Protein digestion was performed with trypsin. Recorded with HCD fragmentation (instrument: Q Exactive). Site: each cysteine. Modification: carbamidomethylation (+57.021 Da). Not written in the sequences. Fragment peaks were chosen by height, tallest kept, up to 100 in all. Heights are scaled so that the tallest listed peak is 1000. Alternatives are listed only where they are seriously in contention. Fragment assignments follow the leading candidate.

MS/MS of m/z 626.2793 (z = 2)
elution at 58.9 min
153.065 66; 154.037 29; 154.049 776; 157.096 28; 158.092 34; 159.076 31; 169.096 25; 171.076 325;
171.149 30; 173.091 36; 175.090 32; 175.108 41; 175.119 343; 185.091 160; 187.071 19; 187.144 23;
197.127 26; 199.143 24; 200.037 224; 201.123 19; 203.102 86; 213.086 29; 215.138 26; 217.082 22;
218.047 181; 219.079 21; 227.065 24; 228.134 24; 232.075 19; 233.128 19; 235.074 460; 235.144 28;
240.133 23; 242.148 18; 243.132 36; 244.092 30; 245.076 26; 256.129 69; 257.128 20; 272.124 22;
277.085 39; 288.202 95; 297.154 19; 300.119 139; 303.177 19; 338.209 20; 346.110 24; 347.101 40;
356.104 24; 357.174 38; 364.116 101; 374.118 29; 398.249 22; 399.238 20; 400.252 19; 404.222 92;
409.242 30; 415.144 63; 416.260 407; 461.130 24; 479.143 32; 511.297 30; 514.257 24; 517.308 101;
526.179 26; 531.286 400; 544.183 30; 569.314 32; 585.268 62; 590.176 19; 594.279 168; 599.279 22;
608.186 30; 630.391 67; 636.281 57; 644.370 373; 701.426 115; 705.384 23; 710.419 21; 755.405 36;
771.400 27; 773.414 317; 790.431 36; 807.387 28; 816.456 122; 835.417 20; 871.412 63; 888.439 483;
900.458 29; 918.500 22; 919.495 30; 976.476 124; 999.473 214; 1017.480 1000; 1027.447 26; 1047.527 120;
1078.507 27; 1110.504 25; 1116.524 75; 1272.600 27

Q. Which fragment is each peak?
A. 175.119 [y1], 288.202 [y2], 416.260 [y3], 531.286 [y4], 644.370 [y5], 773.414 [y6], 888.439 [y7], 1017.480 [y8], 235.074 [b2], 364.116 [b3], 479.143 [b4], 608.186 [b5], 158.092 [y1-NH3], 398.249 [y3-H2O], 399.238 [y3-NH3], 514.257 [y4-NH3], 755.405 [y6-H2O], 871.412 [y7-NH3], 999.473 [y8-H2O], 171.076 [b2-CH4SO], 300.119 [b3-CH4SO], 346.110 [b3-H2O], 415.144 [b4-CH4SO], 461.130 [b4-H2O], 544.183 [b5-CH4SO], 590.176 [b5-H2O], 594.279 [prec-CH4SO^2+], 215.138 [internal EI-CO], 217.082 [internal ED-CO], 227.065 [internal ED-H2O], 242.148 [internal QL], 243.132 [internal EI], 244.092 [internal DQ], 245.076 [internal ED], 277.085 [internal M[Oxidation]E], 357.174 [internal IDQ], 374.118 [internal EDE]

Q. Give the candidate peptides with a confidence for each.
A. SM[Oxidation]EDEIDQLR (confidence 99%)

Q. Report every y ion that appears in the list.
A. y1, y2, y3, y4, y5, y6, y7 and y8.

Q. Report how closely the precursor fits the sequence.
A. theoretical_mz=626.2797; error=-0.7 ppm.